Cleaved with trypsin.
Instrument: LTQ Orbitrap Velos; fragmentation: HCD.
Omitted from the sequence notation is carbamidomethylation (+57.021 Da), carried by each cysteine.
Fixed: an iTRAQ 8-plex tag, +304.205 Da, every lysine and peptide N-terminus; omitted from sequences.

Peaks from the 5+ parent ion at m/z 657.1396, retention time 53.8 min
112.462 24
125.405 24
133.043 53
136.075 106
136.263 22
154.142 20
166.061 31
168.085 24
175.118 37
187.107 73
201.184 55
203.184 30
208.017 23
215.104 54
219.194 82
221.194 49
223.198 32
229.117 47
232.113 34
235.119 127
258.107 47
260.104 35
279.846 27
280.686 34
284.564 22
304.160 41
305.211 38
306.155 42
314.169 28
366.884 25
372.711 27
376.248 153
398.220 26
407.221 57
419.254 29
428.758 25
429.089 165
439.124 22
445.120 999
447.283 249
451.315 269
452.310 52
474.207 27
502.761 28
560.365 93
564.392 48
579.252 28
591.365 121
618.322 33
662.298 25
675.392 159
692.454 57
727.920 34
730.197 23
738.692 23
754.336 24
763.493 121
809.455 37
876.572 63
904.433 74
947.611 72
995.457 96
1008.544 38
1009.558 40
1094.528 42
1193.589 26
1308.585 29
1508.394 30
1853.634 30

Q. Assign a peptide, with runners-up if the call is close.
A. AALDCCVVDVQEYSADPHAIAGALK
Confidence: 99%

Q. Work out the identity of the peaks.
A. y1 at 451.315, b2 at 447.283, b4 at 675.392, b1 at 376.248, y5 at 763.493, y9 2+ at 591.365, immonium Y at 136.075, b6 at 995.457, b3 at 560.365, y7 at 947.611, y6 at 876.572, y4 at 692.454, immonium C(cam) at 133.043, y2 at 564.392, b7 at 1094.528, internal PHA at 306.155, cleaved tag at 305.211, y13 2+ at 809.455, y12 2+ at 727.920, internal VVD at 314.169, b8 at 1193.589

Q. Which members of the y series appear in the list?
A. y1, y2, y4, y5, y6, y7, y9, y12 and y13.